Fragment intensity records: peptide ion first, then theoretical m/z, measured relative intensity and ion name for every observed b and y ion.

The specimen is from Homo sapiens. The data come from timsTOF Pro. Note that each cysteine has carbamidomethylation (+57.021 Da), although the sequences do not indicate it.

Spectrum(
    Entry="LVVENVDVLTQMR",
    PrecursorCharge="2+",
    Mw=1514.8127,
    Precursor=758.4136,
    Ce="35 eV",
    moz=np.array([213.160, 312.228, 434.218, 535.266, 555.314, 648.350, 654.382, 747.418, 769.409, 862.445, 868.477, 961.514, 1075.556, 1204.599, 1303.667]),
    y=np.array([49, 76, 15, 33, 57, 46, 7, 20, 33, 41, 53, 29, 100, 37, 28]),
    assignment=["b2", "b3", "y3", "y4", "b5", "y5", "b6", "y6", "b7", "y7", "b8", "y8", "y9", "y10", "y11"]
)

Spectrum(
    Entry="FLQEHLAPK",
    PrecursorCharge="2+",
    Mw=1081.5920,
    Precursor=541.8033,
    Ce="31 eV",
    moz=np.array([244.166, 261.160, 315.203, 389.218, 428.287, 518.261, 565.346, 655.320, 694.388, 768.404, 822.447, 839.441, 935.531, 936.494]),
    y=np.array([90, 58, 76, 41, 66, 53, 74, 69, 49, 100, 62, 91, 54, 41]),
    assignment=["y2", "b2", "y3", "b3", "y4", "b4", "y5", "b5", "y6", "b6", "y7", "b7", "y8", "b8"]
)

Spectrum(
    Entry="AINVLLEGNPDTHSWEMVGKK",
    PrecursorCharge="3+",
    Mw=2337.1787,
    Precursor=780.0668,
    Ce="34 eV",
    moz=np.array([299.171, 332.229, 398.240, 431.298, 511.324, 562.338, 601.803, 624.408, 659.316, 707.843, 731.370, 753.451, 793.375, 857.896, 877.460, 914.438, 964.492, 970.980, 1020.515, 1077.536, 1101.551, 1202.599, 1317.626, 1414.678, 1585.743]),
    y=np.array([100, 36, 32, 57, 50, 49, 23, 32, 49, 27, 36, 15, 68, 53, 15, 34, 25, 71, 34, 33, 33, 16, 14, 18, 17]),
    assignment=["b3", "y3", "b4", "y4", "b5", "y5", "y10 2+", "b6", "y11 2+", "y12 2+", "b14 2+", "b7", "y14 2+", "y15 2+", "y7", "y16 2+", "y8", "y17 2+", "y18 2+", "y19 2+", "y9", "y10", "y11", "y12", "y14"]
)

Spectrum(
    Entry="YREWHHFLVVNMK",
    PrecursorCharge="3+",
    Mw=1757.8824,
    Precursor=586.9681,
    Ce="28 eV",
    moz=np.array([278.153, 386.680, 392.196, 449.214, 455.209, 491.265, 494.276, 528.744, 562.805, 585.286, 590.333, 634.820, 635.294, 684.354, 703.417, 741.375, 772.353, 806.896, 850.486, 909.411, 1481.744]),
    y=np.array([43, 29, 42, 44, 40, 14, 42, 36, 23, 45, 19, 28, 14, 38, 18, 22, 100, 12, 32, 5, 12]),
    assignment=["y2", "b5 2+", "y3", "b3", "b6 2+", "y4", "y8 2+", "b7 2+", "y9 2+", "b8 2+", "y5", "b9 2+", "b4", "b10 2+", "y6", "b11 2+", "b5", "b12 2+", "y7", "b6", "b11"]
)

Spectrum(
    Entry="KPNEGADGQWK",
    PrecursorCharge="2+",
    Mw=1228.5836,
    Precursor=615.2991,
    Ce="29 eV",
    moz=np.array([333.192, 461.251, 469.241, 518.272, 597.299, 633.299, 704.336, 712.326, 761.358, 769.348, 890.400, 897.406, 1004.443, 1083.485, 1101.496]),
    y=np.array([70, 9, 36, 100, 11, 20, 73, 72, 35, 13, 9, 47, 9, 20, 34]),
    assignment=["y2", "y3", "b4", "y4", "b6", "y5", "y6", "b7", "y7", "b8", "y8", "b9", "y9", "b10", "y10"]
)